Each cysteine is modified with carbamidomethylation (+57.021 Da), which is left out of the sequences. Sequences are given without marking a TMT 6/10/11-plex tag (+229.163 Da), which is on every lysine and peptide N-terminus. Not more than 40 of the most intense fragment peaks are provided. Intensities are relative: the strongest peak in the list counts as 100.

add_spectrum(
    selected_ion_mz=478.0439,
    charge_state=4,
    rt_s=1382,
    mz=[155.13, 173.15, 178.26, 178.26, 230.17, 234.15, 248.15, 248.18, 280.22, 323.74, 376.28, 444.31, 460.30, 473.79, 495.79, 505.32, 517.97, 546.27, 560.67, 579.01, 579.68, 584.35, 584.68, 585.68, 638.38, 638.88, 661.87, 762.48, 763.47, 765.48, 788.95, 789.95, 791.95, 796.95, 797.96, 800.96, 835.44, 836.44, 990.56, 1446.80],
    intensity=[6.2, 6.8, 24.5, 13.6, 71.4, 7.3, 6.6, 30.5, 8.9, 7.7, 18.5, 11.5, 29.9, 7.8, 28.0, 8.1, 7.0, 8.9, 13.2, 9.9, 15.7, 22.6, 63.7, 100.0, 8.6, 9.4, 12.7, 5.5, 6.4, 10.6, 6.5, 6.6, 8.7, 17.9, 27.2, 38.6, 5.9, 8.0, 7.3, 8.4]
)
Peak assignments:
- 230.17: tag ion
- 376.28: y1
- 460.30: y4 2+
- 473.79: parent-NH3 4+
- 495.79: b5 2+
- 505.32: y2
- 661.87: y8 2+
- 990.56: b5
Best match: KSSNDGKEK 0.99
Chemical formula: C71[13C]16H149N17[15N]4O25; Calculated monoisotopic mass: 1908.1452 Da; Error: +0.7 ppm; Matched intensity: 26%; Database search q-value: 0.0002; Source protein: Splicing regulatory glutamine/lysine-rich protein 1 (Srek1, G3H4M8); Protein's organism: Cricetulus griseus; Residues whose order the peaks leave open: S2-D5, G6-K7

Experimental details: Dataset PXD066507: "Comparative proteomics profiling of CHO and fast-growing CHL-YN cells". Material from Cricetulus griseus was analysed. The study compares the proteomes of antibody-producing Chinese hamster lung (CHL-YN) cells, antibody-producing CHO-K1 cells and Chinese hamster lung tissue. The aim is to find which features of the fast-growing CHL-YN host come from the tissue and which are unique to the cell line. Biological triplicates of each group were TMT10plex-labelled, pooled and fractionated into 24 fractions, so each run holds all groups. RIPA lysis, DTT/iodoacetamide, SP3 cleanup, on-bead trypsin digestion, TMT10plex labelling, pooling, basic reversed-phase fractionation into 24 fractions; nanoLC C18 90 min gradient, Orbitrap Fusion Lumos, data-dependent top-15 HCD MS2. Sample conditions: tmt channels: CHO-K1-IgG cells, CHL-YN-IgG cells, lung tissue (triplicates); fraction: 12. The peptides result from digestion with trypsin. Run on Orbitrap Fusion Lumos, fragmented with HCD.